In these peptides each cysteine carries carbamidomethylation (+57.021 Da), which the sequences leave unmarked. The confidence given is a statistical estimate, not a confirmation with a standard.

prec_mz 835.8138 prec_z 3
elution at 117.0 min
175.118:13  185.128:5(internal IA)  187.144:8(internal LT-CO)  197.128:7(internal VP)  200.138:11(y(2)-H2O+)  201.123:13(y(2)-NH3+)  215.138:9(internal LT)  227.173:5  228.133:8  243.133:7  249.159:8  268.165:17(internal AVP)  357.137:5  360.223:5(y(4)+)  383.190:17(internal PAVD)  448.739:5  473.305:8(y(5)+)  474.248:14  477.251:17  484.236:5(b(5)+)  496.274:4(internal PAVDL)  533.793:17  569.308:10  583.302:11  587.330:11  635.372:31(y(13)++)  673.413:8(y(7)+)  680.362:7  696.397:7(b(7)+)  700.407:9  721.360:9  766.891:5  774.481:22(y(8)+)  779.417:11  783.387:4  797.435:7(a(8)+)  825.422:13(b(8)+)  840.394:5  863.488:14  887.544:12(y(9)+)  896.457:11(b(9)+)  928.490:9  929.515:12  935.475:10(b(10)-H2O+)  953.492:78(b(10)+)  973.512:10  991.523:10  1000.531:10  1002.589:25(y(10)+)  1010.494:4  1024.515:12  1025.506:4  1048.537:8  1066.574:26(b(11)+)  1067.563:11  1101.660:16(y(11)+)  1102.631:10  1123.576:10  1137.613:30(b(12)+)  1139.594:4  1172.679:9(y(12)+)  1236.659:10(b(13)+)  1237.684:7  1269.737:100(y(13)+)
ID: LPSADLVEAGIAVPAVDLTTVIAAAK
Match confidence: almost certain, 98%
Lower-ranked matches: nothing close
Modified residues: none | Chemical formula: C113H193N27O36 | Monoisotopic mass: 2504.4102 Da | Precursor error: +3.8 ppm | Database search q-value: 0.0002 | Residues whose order the peaks leave open: L1-D5, L6-V7, T20-V21, A23-K26

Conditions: The peptides result from digestion with trypsin.